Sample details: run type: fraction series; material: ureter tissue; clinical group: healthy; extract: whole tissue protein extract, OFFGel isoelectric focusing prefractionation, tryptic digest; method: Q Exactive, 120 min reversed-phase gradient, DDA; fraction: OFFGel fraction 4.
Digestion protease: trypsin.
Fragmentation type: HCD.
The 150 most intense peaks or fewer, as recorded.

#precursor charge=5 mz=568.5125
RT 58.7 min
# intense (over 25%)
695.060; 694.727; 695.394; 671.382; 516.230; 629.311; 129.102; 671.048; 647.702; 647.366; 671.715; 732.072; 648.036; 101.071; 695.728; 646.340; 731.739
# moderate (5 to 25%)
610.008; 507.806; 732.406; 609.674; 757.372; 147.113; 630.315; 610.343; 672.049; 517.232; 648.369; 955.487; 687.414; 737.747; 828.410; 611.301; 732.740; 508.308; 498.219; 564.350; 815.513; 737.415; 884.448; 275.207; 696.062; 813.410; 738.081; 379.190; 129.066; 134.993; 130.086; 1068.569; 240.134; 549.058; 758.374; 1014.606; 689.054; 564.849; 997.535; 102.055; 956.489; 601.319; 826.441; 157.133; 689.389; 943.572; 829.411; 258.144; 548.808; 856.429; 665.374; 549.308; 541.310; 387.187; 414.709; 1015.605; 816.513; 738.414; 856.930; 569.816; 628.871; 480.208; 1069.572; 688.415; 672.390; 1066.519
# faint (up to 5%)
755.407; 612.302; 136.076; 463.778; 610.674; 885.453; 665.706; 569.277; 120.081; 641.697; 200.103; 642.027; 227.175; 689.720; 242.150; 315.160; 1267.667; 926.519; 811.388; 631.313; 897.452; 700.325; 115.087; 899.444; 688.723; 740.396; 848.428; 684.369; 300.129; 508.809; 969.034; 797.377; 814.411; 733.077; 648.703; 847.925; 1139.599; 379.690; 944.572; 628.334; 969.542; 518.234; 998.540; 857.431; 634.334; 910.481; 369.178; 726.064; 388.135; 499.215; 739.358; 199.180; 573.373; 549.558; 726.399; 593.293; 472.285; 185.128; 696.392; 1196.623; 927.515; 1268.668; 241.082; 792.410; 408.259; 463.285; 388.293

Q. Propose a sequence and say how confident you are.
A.
* KEEELQAALARLDDEIAQKNNALKK	0.98

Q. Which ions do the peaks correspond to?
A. y19^3 13C (695.060) | y19^3 (694.727) | y19^3 13C2 (695.394) | y18^3 13C (671.382) | b4 (516.230) | b5 (629.311) | y1-18 (129.102) | y18^3 (671.048) | y17^3 13C (647.702) | y17^3 (647.366) | y18^3 13C2 (671.715) | y17^3 13C2 (648.036) | immonium Q (101.071) | y19^3 13C3 (695.728) | y16^3 13C (610.008) | y9^2 (507.806) | y16^3 (609.674) | b6 (757.372) | y1 (147.113) | b5 13C (630.315) | y16^3 13C2 (610.343) | y18^3 13C3 (672.049) | b4 13C (517.232) | y17^3 13C3 (648.369) | y6 (687.414) | y20^3 13C (737.747) | b7 (828.410) | b5-18 (611.301) | y9^2 13C (508.308) | b4-18 (498.219) | y10^2 (564.350) | y7 (815.513) | y20^3 (737.415) | y2 (275.207) | y20^3 13C2 (738.081) | b6^2 (379.190) | y1-17 (130.086) | b2-18 (240.134) | b6 13C (758.374) | y9 (1014.606) | y10^2 13C (564.849) | immonium E (102.055) | a5 (601.319) | int(AL-28) (157.133) | y8 (943.572) | b7 13C (829.411) | b2 (258.144) | b15^2 (856.429) | b3 (387.187) | b7^2 (414.709) | y9 13C (1015.605) | y7 13C (816.513) | y20^3 13C3 (738.414) | b15^2 13C (856.930) | y11^2 (628.871) | y6 13C (688.415) | b5-18 13C (612.302) | y8-17^2 (463.778) | y16^3 13C3 (610.674) | int(QA) (200.103) | int(LQ) (242.150) | b5^2 (315.160) | b7-17 (811.388) | b5 13C2 (631.313) | b8 (899.444) | int(NNA) (300.129) | y9^2 13C2 (508.809) | b6^2 13C (379.690) | y8 13C (944.572) | b4 13C2 (518.234) | b15^2 13C2 (857.431) | b3-18 (369.178) | int(EEE) (388.135) | b6-18 (739.358) | y5 (573.373) | y8^2 (472.285) | int(AL) (185.128) | y7^2 (408.259) | y3 (388.293)

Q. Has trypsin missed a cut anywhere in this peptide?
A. Uncut after K1, R11, K19 and K24; total 4.

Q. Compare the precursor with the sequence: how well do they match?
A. The mass error is +0.5 ppm, as the calculated m/z is 568.5122.